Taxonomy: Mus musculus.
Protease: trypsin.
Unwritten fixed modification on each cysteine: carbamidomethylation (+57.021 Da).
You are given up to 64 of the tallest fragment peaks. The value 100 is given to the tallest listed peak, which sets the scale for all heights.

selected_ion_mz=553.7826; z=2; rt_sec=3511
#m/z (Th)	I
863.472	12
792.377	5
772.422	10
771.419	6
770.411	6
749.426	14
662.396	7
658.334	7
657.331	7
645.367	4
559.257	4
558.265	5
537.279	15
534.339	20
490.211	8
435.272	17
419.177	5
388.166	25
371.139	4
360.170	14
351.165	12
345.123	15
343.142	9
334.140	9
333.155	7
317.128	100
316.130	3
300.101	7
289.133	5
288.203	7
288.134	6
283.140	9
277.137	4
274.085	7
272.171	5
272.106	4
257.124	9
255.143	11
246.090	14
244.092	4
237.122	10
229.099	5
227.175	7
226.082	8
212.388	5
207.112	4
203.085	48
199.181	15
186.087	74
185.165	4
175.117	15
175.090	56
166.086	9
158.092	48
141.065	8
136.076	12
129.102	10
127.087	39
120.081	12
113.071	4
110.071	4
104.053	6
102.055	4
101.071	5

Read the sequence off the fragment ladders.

Converting the precursor at m/z 553.7826 (2+) to neutral mass gives 1105.551 Da.

y series | from C-terminus | start H2O + H+ (19.018):
y1 175.117: +156.099 = R
y2 288.203: +113.086 = L/I
y3 435.272: +147.069 = F
y4 534.339: +99.067 = V
y5 662.396: +128.057 = Q
y6 749.426: +87.030 = S
y7 863.472: +114.046 = N
Intact peptide (MH+) less the final y ion: 243.09 = a gap consistent with D + Q, or E + N, or G + W

Combined: <gap 243.09>NSQVFLR. These steps give only the mass of each gap. Read L as L or I.

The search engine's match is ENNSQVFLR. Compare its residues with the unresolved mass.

243.09: EN, 243.086 by calculation
Peptide mass: 1105.552 Da (calculated).

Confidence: almost certain, 99%
Peak identities:
101.071	Q immonium
102.055	a1
120.081	F immonium
158.092	y1-NH3
175.117	y1
226.082	b2-H2O
244.092	b2
288.203	y2
435.272	y3
534.339	y4
645.367	y5-NH3
662.396	y5
749.426	y6
863.472	y7